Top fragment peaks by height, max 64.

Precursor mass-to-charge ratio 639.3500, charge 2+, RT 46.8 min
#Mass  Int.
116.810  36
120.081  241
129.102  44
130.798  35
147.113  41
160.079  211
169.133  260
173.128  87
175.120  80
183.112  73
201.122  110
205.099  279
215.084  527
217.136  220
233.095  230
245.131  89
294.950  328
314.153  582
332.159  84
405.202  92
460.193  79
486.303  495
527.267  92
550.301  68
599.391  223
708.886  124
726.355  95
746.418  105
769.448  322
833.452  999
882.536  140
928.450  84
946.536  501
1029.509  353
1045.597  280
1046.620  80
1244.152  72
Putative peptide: MTVLSM[Oxidation]LPTLR
How sure: 0.99
Alternative assignments: nothing close
Modified residues: oxidation on M6
Elemental formula: C55H100N14O16S2
Protein: Peroxisomal biogenesis factor 3 (PEX3, P56589)
Species: Homo sapiens
Neutral mass: 1276.685 Da
Stretches of unproven order: M1-T2, P8-L10
Peak annotations: int. TV-CO = 173.128; y1 = 175.120; int. TV-H2O = 183.112; int. TV = 201.122; a2 = 205.099; b2-H2O = 215.084; b2 = 233.095; b3-H2O = 314.153; b3 = 332.159; y4 = 486.303; y5 = 599.391; y6 = 746.418; y7-CH4SO = 769.448; y7 = 833.452; y8-CH4SO = 882.536; y8 = 946.536; y9 = 1045.597

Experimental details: The sample material stems from Homo sapiens. Fragmentation: HCD.